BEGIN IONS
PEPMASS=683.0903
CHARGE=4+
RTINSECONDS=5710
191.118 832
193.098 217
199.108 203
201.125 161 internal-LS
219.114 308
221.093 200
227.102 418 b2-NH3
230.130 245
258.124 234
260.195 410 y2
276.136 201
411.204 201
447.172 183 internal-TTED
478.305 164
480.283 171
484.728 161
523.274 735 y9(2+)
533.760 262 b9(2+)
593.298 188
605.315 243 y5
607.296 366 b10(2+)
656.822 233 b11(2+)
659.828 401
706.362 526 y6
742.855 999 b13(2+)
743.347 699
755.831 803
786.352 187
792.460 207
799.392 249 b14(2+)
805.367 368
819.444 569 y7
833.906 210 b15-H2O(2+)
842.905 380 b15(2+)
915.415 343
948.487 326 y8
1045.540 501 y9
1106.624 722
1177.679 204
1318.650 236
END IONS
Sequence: KDTSNHFHVFVGDLSPEITTEDIK
Assignment confidence: fairly high, 90%
Could also be: none close
Precursor error: -0.9 ppm
Bonds covered: 11 of 23
Precursor neutral mass: 2728.332 Da
Order taken from the database: K1-V9, G12-D13, T20-D22, I23-K24

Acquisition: This sample is of Mus musculus origin. Digestion of the proteins employed trypsin. Fragmentation was carried out by HCD, with Orbitrap Exploris 480 as the instrument.